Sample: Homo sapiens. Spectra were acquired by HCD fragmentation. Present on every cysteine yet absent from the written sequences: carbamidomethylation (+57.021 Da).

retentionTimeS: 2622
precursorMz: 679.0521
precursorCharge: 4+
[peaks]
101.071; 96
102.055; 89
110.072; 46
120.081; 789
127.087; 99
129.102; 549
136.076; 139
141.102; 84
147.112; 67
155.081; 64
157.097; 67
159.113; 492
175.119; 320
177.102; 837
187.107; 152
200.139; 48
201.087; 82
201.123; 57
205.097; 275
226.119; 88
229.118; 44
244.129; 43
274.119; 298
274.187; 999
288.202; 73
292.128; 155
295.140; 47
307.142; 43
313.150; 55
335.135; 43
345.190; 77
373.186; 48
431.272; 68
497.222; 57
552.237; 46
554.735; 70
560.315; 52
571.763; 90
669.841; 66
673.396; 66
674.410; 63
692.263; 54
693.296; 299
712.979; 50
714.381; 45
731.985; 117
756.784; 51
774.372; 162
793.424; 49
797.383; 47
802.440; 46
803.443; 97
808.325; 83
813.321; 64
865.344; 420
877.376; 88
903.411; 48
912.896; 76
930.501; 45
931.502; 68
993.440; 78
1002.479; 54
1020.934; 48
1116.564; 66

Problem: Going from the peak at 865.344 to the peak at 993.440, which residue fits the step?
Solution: The peaks are 128.096 apart, matching lysine (K) with residue mass 128.095.

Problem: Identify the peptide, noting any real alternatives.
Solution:
- GFSVEGPSQAKIECDDKGDGSCDVR | 99%

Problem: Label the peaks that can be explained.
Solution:
m/z 101.071: Imm-Q
m/z 102.055: Imm-E
m/z 120.081: Imm-F
m/z 127.087: internal GP-CO
m/z 155.081: internal GP
m/z 159.113: internal SV-CO
m/z 175.119: y1+
m/z 177.102: a2+
m/z 187.107: internal SV
m/z 200.139: internal AK
m/z 201.123: internal VE-CO
m/z 205.097: b2+
m/z 229.118: internal VE
m/z 244.129: internal DK
m/z 274.119: b3-H2O+
m/z 274.187: y2+
m/z 292.128: b3+
m/z 295.140: internal PSQ-H2O
m/z 313.150: internal PSQ
m/z 373.186: b4-H2O+
m/z 497.222: y9++
m/z 554.735: y10++
m/z 692.263: y12++
m/z 693.296: y6+
m/z 712.979: y19+++
m/z 731.985: y20+++
m/z 756.784: y13++
m/z 808.325: y7+
m/z 813.321: y14++
m/z 865.344: y8+
m/z 877.376: y15++
m/z 912.896: y16++
m/z 993.440: y9+

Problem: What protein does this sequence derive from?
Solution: Filamin-A (FLNA, P21333), residues 610 to 634.